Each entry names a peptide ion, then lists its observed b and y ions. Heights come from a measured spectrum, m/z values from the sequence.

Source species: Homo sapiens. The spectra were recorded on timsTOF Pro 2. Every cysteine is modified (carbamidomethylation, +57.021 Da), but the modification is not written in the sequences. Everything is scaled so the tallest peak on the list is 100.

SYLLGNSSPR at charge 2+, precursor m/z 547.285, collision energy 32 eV
<pre>
	251.103 [57] (b2)
	359.204 [67] (y3)
	364.187 [11] (b3)
	446.236 [12] (y4)
	560.279 [21] (y5)
	617.300 [55] (y6)
	730.384 [100] (y7)
	843.468 [51] (y8)
</pre>

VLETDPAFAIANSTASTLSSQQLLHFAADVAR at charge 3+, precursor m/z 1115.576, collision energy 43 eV
<pre>
	342.202 [36] (b3)
	443.250 [17] (b4)
	531.289 [50] (y5)
	558.277 [55] (b5)
	602.326 [58] (y6)
	620.844 [28] (y11++)
	726.367 [63] (b7)
	771.905 [63] (y14++)
	873.435 [37] (b8)
	944.472 [49] (b9)
	1057.556 [61] (b10)
	1109.067 [51] (y21++)
	1112.621 [16] (y10)
	1128.594 [13] (b11)
	1144.585 [72] (y22++)
	1201.127 [14] (y23++)
	1236.646 [78] (y24++)
	1310.180 [29] (y25++)
	1345.698 [16] (y26++)
	1394.225 [100] (y27++)
	1501.753 [13] (b15)
	1566.783 [33] (y30++)
</pre>

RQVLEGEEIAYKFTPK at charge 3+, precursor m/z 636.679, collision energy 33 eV
<pre>
	244.166 [33] (y2)
	285.167 [77] (b2)
	310.692 [43] (y5++)
	313.685 [30] (b5++)
	342.195 [33] (b6++)
	345.213 [38] (y3)
	384.235 [75] (b3)
	392.224 [35] (y6++)
	427.742 [59] (y7++)
	471.238 [48] (b8++)
	484.284 [45] (y8++)
	492.282 [56] (y4)
	497.319 [92] (b4)
	548.805 [52] (y9++)
	563.299 [52] (b10++)
	620.377 [70] (y5)
	626.362 [96] (b5)
	683.383 [69] (b6)
	706.359 [26] (y12++)
	783.440 [10] (y6)
	812.426 [75] (b7)
	812.435 [100] (y14++)
	832.936 [59] (b14++)
	854.477 [88] (y7)
	941.469 [44] (b8)
	967.561 [66] (y8)
	1054.553 [41] (b9)
	1096.604 [10] (y9)
	1125.590 [26] (b10)
	1288.653 [10] (b11)
</pre>

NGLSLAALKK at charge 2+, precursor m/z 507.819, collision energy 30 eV
<pre>
	275.208 [32] (y2)
	285.156 [37] (b3)
	372.188 [20] (b4)
	388.292 [14] (y3)
	459.329 [42] (y4)
	530.366 [50] (y5)
	556.309 [15] (b6)
	627.346 [6] (b7)
	643.450 [32] (y6)
	730.482 [100] (y7)
	843.566 [11] (y8)
	900.588 [18] (y9)
</pre>

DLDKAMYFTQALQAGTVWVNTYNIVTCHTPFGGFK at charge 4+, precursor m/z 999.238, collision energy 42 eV
<pre>
	543.252 [28] (b9++)
	543.277 [14] (b5)
	576.269 [38] (y10++)
	607.282 [87] (b10++)
	642.800 [94] (b11++)
	652.345 [100] (y6)
	674.318 [25] (b6)
	682.345 [28] (y12++)
	763.371 [53] (b13++)
	928.443 [16] (y16++)
	977.978 [76] (y17++)
	984.450 [16] (b8)
	1071.017 [14] (y18++)
	1085.497 [29] (b9)
	1120.552 [41] (y19++)
	1127.054 [54] (b20++)
	1151.530 [32] (y10)
	1199.586 [66] (y21++)
	1235.105 [82] (y22++)
	1284.593 [48] (b11)
	1299.134 [28] (y23++)
	1355.676 [29] (y24++)
</pre>

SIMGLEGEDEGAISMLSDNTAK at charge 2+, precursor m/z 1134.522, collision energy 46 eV
<pre>
	389.185 [43] (b4)
	433.241 [39] (y4)
	502.269 [18] (b5)
	548.267 [70] (y5)
	631.312 [45] (b6)
	635.299 [21] (y6)
	688.333 [48] (b7)
	748.384 [68] (y7)
	817.376 [38] (b8)
	879.424 [79] (y8)
	932.403 [45] (b9)
	966.456 [59] (y9)
	1061.446 [43] (b10)
	1079.540 [18] (y10)
	1150.577 [86] (y11)
	1207.599 [100] (y12)
	1302.588 [38] (b13)
	1451.668 [66] (y14)
	1580.711 [77] (y15)
	1637.732 [61] (y16)
</pre>

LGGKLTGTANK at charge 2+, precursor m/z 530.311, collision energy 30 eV
<pre>
	261.156 [59] (y2)
	356.229 [87] (b4)
	469.313 [77] (b5)
	490.262 [100] (y5)
	570.361 [48] (b6)
	591.310 [87] (y6)
	627.382 [34] (b7)
	704.394 [39] (y7)
	799.467 [18] (b9)
	832.489 [72] (y8)
	889.510 [82] (y9)
	913.510 [18] (b10)
	946.532 [34] (y10)
</pre>

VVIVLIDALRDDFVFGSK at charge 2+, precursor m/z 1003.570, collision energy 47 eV
<pre>
	234.145 [18] (y2)
	291.166 [19] (y3)
	438.235 [100] (y4)
	524.381 [37] (b5)
	537.303 [37] (y5)
	637.465 [79] (b6)
	684.372 [19] (y6)
	823.529 [16] (b8)
	1092.714 [88] (b10)
	1207.741 [39] (b11)
	1254.648 [66] (y11)
	1322.768 [57] (b12)
	1568.905 [15] (b14)
</pre>